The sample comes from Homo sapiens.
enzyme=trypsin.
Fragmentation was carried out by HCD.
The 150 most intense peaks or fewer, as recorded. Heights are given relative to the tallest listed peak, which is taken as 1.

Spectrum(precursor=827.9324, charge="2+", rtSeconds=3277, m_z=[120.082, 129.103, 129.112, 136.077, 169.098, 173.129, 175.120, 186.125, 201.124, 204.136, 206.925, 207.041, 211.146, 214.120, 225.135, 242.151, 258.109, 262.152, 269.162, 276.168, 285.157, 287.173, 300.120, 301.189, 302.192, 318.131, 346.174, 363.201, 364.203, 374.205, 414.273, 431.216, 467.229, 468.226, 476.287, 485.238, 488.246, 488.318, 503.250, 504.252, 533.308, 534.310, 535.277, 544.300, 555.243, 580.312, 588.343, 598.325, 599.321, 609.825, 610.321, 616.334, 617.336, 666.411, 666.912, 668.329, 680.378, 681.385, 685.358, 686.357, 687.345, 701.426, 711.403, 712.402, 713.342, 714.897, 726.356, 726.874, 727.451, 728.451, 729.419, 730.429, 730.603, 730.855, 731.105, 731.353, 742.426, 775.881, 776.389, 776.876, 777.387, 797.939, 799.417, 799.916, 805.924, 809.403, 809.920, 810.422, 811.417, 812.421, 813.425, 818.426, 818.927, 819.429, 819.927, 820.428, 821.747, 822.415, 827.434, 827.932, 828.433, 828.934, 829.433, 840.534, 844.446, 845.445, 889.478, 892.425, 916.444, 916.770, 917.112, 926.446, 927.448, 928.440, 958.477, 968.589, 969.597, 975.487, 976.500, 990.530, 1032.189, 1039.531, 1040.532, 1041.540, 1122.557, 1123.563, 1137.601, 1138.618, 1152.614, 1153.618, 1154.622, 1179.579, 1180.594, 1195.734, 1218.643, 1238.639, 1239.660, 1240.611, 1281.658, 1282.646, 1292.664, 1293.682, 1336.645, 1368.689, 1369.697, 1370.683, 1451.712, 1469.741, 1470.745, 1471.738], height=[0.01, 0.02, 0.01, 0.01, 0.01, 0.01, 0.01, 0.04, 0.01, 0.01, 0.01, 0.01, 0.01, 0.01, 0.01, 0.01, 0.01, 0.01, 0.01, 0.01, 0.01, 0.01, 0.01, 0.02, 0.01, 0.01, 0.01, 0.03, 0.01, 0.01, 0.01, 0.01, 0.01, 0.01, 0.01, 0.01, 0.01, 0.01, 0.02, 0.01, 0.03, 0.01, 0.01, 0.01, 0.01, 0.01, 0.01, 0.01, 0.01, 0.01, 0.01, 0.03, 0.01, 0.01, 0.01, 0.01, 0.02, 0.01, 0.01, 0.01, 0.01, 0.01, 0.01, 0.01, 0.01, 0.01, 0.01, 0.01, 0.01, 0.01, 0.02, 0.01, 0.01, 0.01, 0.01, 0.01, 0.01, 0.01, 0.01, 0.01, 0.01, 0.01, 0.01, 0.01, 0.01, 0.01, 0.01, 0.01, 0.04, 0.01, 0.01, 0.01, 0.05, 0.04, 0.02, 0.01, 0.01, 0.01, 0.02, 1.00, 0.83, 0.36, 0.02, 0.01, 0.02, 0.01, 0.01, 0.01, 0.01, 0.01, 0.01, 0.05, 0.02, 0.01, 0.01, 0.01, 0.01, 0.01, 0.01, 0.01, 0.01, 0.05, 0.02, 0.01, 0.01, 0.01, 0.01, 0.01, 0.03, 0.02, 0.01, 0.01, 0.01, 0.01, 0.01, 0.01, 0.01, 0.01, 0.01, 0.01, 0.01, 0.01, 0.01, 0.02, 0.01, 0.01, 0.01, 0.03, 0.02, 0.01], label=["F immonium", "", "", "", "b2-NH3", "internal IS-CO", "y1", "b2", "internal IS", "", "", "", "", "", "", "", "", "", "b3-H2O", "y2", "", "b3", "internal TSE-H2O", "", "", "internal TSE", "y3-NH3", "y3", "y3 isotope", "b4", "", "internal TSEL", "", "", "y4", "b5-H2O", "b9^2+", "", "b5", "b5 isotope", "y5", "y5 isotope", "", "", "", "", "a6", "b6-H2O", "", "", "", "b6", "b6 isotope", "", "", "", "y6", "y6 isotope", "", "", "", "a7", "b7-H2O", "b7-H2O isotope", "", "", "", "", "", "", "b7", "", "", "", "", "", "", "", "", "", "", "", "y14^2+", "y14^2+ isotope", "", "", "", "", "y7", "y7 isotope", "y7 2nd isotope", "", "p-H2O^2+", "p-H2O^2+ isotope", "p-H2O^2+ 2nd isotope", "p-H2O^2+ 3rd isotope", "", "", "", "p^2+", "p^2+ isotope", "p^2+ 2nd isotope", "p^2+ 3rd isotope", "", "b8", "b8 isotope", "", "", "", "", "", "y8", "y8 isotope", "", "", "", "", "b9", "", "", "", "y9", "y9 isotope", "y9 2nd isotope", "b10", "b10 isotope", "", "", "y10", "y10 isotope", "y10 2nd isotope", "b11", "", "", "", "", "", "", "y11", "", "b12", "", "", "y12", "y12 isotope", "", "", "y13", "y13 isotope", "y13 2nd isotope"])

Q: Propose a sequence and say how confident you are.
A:
#1 GKTSELLDMFGISTR: high

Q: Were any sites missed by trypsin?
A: Missed cleavage count: 1; located after K2.

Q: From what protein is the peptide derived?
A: Transketolase-like protein 2 (TKTL2, Q9H0I9), residues 600 to 614.

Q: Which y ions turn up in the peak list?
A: y1, y2, y3, y4, y5, y6, y7, y8, y9, y10, y11, y12, y13 and y14.

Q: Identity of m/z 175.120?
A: The annotation at m/z 175.120 is y1, which stands for the last residue (R), charge 1+.